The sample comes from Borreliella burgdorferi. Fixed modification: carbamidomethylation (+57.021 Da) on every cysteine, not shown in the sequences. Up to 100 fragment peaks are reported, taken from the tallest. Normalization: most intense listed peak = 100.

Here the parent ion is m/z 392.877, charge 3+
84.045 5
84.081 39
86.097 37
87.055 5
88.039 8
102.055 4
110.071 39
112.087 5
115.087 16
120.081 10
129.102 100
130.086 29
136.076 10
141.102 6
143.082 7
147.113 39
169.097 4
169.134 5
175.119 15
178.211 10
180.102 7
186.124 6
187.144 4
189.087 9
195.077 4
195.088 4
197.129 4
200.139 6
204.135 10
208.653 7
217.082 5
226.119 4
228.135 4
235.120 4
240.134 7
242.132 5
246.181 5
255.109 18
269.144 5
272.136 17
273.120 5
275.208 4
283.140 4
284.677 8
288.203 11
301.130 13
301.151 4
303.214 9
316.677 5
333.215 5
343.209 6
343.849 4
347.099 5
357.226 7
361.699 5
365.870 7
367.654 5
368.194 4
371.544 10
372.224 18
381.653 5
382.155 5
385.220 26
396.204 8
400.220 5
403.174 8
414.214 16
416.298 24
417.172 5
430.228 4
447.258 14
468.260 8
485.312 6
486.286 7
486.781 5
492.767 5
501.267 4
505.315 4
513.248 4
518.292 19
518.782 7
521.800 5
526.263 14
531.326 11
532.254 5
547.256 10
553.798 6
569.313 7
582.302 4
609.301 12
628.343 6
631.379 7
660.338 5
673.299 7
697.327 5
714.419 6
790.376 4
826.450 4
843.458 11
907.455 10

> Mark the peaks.
K-NH3 immonium 84.081 | L/I immonium 86.097 | N immonium 87.055 | a(1) 88.039 | R-NH3 immonium 112.087 | y(1)-H2O 129.102 | y(1)-NH3 130.086 | y(1) 147.113 | y(3)-NH3²⁺ 200.139 | y(3)²⁺ 208.653 | b(2)-NH3 255.109 | b(2) 272.136 | y(2) 303.214 | a(3) 357.226 | b(3)-NH3 368.194 | precursor-CH4SO³⁺ 371.544 | b(3) 385.220 | y(3) 416.298 | b(4)-CH4SO 468.260 | y(4) 531.326 | b(4) 532.254 | b(5)-CH4SO 582.302 | y(5)-NH3 628.343 | b(6)-CH4SO 697.327

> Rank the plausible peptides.
  DRLM(+15.99)NDIRK (99%)

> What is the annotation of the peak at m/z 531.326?
The peak at m/z 531.326 is y(4): the last 4 residues (DIRK), charge 1+.

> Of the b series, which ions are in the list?
b2, b3 and b4.

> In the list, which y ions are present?
y1, y2, y3 and y4.